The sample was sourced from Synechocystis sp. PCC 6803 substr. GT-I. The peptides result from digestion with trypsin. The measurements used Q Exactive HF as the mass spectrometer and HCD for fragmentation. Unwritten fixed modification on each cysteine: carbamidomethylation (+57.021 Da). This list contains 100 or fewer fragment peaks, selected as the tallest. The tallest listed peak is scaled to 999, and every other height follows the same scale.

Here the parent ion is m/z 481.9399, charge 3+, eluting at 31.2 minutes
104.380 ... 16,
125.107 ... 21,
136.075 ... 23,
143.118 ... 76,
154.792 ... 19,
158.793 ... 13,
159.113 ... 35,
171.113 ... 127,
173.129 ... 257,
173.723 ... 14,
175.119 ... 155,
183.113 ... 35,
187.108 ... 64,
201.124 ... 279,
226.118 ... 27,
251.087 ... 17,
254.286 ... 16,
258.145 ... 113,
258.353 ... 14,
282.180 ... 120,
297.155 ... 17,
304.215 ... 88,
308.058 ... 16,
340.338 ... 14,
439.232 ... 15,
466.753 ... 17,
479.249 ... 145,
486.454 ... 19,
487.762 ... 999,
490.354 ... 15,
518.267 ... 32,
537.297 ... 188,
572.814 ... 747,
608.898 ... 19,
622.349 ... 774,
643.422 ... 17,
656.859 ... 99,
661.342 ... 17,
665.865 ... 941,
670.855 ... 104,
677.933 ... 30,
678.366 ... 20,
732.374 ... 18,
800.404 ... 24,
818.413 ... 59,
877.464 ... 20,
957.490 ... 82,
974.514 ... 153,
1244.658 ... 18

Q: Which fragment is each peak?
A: immonium Y at 136.08; int(VA-CO) at 143.12; int(SV-CO) at 159.11; int(VA) at 171.11; a2 at 173.13; y1 at 175.12; b2-H2O at 183.11; int(SV) at 187.11; b2 at 201.12; int(PQ) at 226.12; int(SVA) at 258.15; b3-H2O at 282.18; int(PQA) at 297.16; y7^2 at 439.23; y8-NH3^2 at 479.25; y8^2 at 487.76; y9^2 at 537.30; y10^2 at 572.81; y11^2 at 622.35; y12-H2O^2 at 656.86; y5-NH3 at 661.34; y12^2 at 665.87; y5 at 678.37; y6-NH3 at 732.37; y7 at 877.46; y8-NH3 at 957.49; y8 at 974.51

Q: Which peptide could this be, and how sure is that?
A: LSVAVPQASPYRR
Conf.: 0.99

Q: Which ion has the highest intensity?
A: The signal at m/z 487.762 is annotated y8^2: the last 8 residues (PQASPYRR), charge 2+.

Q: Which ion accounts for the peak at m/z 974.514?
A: mz=974.514; ion=y8; description=the last 8 residues (PQASPYRR), charge 1+

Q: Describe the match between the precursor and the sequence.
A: m/z calculated: 481.9404. Resulting error: -1.1 ppm.

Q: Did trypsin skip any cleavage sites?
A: After R12; 1 in total.